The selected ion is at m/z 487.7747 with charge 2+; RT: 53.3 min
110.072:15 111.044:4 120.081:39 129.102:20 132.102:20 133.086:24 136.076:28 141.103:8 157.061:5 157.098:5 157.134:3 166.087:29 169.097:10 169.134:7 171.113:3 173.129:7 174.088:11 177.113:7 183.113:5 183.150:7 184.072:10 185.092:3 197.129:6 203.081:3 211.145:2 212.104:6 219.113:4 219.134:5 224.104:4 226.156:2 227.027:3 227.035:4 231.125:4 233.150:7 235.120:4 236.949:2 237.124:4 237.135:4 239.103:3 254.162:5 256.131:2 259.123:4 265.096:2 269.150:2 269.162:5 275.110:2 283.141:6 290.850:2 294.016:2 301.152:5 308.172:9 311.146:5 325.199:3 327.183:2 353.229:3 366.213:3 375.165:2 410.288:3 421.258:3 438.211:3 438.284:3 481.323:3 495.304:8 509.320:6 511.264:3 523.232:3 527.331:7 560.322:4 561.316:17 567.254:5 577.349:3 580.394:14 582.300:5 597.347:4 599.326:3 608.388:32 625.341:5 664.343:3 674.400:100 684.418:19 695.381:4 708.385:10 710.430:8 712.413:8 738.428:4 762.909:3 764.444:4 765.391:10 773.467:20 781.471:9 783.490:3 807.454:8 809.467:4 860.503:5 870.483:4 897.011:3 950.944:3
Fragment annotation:
166.087	y1
237.124	y2
577.349	y5
674.400	y6
773.467	y7
860.503	y8
301.152	b3
625.341	b6
738.428	b7
809.467	b8
219.113	y2-H2O
560.322	y5-NH3
184.072	b2-H2O
283.141	b3-H2O
174.088	a2
597.347	a6
710.430	a7
781.471	a8
325.199	int(PRA)
353.229	int(VPR)
438.284	int(PRAL)
509.320	int(PRALA)
120.081	imm(F)
Suggested sequence: NSVPRALAF, probability 0.99
Theoretical neutral mass: 973.5345 Da; Explained intensity: 37%; Bonds covered: 7 of 8; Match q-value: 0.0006; Source protein: Splicing regulatory glutamine/lysine-rich protein 1 (SREK1, Q8WXA9); Protein positions: 117-125; Protein's organism: Homo sapiens; Stretches of unproven order: R5-A6

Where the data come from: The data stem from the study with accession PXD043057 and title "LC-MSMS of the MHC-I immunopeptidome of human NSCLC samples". The biological material was derived from Homo sapiens. Sample details: material: lung tumor tissue; clinical group: non-small cell lung carcinoma; extract: MHC class I immunoprecipitation (W6/32), eluted peptides. These are peptides measured without any protease digest. MS instrument: orbitrap.